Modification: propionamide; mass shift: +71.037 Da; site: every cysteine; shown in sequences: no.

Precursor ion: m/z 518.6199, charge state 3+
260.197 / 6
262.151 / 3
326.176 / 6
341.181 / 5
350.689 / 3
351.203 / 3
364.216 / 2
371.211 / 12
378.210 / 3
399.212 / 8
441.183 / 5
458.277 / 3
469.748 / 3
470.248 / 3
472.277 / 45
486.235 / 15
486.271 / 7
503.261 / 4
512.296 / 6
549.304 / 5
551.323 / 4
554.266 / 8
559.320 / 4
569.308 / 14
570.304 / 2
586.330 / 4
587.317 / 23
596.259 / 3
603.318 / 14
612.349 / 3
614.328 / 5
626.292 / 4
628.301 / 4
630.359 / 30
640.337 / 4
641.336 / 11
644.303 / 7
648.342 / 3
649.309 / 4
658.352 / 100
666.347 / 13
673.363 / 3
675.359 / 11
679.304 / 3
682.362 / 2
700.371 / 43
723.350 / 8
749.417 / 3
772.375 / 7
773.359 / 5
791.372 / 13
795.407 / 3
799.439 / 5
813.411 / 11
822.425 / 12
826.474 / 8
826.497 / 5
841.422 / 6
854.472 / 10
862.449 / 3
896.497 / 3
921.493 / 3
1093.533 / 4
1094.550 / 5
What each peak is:
260.197 → y2
472.277 → y4
603.318 → y5
700.371 → y6
350.689 → y6++
799.439 → y7
896.497 → y8
486.271 → b4
587.317 → b5
658.352 → b6
378.210 → b7++
854.472 → b8
682.362 → y6-H2O
569.308 → b5-H2O
640.337 → b6-H2O
458.277 → a4
559.320 → a5
630.359 → a6
826.474 → a8
441.183 → internal PMPD
554.266 → internal PMPDL
Proposed peptides:
  SRLQ[Deamidated]TAPVPMPDLK | 85%
  none of these | 15%
Calculated monoisotopic mass: 1552.8283 Da
Precursor error: +6.1 ppm
Source protein: Microtubule-associated protein tau (MAPT, P10636)

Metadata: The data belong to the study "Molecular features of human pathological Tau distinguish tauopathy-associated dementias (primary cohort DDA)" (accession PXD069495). The origin of the sample is Homo sapiens. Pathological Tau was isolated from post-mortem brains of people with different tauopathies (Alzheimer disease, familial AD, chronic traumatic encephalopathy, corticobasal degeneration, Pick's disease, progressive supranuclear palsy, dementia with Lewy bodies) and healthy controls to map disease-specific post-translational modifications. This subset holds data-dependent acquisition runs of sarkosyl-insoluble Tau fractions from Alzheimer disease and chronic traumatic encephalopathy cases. The sample: material: cerebral cortex; clinical group: Alzheimer disease; extract: sarkosyl-insoluble fraction. Protein cleavage by trypsin. Data were collected on timsTOF Pro.